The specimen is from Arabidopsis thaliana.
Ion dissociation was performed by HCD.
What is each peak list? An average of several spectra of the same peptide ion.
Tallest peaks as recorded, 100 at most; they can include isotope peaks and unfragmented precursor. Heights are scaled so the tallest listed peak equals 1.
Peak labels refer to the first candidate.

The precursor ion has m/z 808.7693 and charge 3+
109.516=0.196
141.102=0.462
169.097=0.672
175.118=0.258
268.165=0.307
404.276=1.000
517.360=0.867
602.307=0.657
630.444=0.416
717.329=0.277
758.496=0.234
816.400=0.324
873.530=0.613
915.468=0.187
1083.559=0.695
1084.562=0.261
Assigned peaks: 404.276 b1 | 517.360 b2 | 1083.559 y10-64 | 169.097 internal-PA | 602.307 y5-64 | 873.530 b5 | 141.102 internal-PA-28 | 630.444 b3 | 816.400 y7-64 | 268.165 internal-VPA | 717.329 y6-64 | 1084.562 y10-64 13C | 175.118 y1 | 758.496 b4 | 915.468 y8-64
Peptide matches:
1) [iTRAQ8plex]-VLLQDFTGVPAVVDLAC[Carbamidomethyl]M[Oxidation]R, probability 90%
PTMs: an iTRAQ 8-plex tag on the N-terminus, carbamidomethylation on C17 and oxidation on M18
Intensity explained: 97%
Residues the ladder does not order: F6-M18